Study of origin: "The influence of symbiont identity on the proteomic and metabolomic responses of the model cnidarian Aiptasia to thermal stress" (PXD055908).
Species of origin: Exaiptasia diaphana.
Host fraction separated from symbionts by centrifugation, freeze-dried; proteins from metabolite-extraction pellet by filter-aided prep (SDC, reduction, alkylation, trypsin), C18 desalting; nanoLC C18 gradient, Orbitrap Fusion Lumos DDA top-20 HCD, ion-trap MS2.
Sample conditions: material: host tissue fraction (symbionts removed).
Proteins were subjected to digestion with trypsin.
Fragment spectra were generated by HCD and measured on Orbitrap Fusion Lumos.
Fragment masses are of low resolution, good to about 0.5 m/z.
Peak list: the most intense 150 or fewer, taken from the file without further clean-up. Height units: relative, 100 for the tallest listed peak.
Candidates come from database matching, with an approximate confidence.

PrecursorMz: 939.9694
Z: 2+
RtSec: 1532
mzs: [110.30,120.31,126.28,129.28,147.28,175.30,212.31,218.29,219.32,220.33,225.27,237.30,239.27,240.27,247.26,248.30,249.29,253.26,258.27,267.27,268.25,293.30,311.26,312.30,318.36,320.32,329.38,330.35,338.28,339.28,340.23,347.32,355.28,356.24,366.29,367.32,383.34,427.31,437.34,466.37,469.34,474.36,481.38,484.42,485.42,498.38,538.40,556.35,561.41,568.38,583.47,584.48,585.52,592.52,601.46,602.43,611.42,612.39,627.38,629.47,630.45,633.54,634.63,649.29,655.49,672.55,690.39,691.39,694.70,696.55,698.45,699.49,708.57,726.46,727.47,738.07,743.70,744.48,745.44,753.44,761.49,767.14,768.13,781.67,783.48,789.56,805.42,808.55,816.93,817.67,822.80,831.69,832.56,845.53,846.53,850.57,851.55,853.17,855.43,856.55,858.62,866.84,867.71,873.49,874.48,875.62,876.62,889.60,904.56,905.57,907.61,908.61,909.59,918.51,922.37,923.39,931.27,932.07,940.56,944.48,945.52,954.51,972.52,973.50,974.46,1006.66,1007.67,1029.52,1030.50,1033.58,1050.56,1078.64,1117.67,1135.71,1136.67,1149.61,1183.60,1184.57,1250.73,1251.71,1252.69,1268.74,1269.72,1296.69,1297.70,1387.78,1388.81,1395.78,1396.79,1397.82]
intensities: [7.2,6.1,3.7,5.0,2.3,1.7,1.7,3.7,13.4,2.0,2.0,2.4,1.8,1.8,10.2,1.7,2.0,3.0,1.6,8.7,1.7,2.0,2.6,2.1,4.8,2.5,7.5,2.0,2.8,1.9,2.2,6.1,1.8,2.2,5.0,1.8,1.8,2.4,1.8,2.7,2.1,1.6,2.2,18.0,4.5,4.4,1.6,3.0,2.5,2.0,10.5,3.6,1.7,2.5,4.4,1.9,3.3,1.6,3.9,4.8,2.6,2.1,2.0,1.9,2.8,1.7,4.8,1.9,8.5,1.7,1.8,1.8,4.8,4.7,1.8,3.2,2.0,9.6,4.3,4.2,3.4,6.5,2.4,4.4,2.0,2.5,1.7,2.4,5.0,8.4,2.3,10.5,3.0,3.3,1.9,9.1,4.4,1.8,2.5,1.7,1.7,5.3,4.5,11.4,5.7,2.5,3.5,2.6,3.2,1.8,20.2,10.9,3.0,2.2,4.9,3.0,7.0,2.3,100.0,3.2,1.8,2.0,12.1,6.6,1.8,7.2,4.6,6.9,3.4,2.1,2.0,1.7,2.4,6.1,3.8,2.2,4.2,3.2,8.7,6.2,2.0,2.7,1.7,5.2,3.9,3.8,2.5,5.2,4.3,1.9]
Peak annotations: 907.61 [y9]; 484.42 [y4]; 219.32 [a2]; 972.52 [b9]; 873.49 [b8]; 908.61 [y9 isotope]; 831.69 [b16++]; 583.47 [y5]; 247.26 [b2]; 744.48 [b7]; 850.57 [y8]; 1250.73 [y12]; 694.70 [y13++]; 1006.66 [y10]; 110.30 [Imm-H]; 931.27 [prec-H2O++]; 1029.52 [b10]; 973.50 [b9 isotope]; 767.14 [b15++]; 1251.71 [y12 isotope]; 1135.71 [y11]; 347.32 [y3]; 874.48 [b8 isotope]; 1395.78 [b14]; 1296.69 [b13]; 629.47 [b6]; 318.36 [b3]; 726.46 [b7-H2O]; 1007.67 [y10 isotope]; 485.42 [y4 isotope]; 781.67 [y15++]; 851.55 [y8 isotope]; 1396.79 [b14 isotope]; 745.44 [b7 isotope]; 1183.60 [b12]; 753.44 [y7]; 1297.70 [b13 isotope]; 1136.67 [y11 isotope]; 1387.78 [y13]; 218.29 [y2]; 584.48 [y5 isotope]; 1030.50 [b10 isotope]; 611.42 [b6-H2O]; 738.07 [y14++]; 1184.57 [b12 isotope]; 466.37 [y4-H2O]; 889.60 [y9-H2O]; 630.45 [b6 isotope]; 1388.81 [y13 isotope]; 855.43 [b8-H2O]; 1117.67 [y11-H2O]; 147.28 [y1]; 954.51 [b9-H2O]; 727.47 [b7-H2O isotope]; 696.55 [y6]; 856.55 [b8-H2O isotope]; 474.36 [b5-H2O]; 612.39 [b6-H2O isotope]
Likeliest peptide: FVASSHDEVGPGIVHEAK
Confidence in the match: 99%
Modified residues: none
Theoretical neutral mass: 1877.9272 Da
Precursor error: -1.6 ppm
Cleavages seen: 16 of 17
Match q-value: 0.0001
Species: Exaiptasia diaphana